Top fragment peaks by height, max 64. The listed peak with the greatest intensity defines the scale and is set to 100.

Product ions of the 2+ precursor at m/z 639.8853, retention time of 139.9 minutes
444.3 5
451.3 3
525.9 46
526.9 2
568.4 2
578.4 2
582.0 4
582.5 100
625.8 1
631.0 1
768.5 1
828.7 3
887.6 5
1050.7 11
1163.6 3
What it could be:
- (+304.21)-LDQLIYIP | probable
PTMs: a TMTpro tag on the N-terminus
Elemental formula: C55[13C]7H100N10[15N]2O16
Error: +0.4 ppm
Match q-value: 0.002
Taxon: Mus musculus
Order taken from the database: L1-I5
Fragment matches:
887.6 b5
1050.7 b6
1163.6 b7

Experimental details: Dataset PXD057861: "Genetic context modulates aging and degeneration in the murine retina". The sample was sourced from Mus musculus. Recorded for this sample: material: retina; mixed conditions: nine mouse strains at 4, 12 and 18 months, both sexes, plus pooled carrier channel. The peptides result from digestion with trypsin. Setup: Orbitrap Eclipse, CID. Fragment m/z values are accurate only to about 0.5.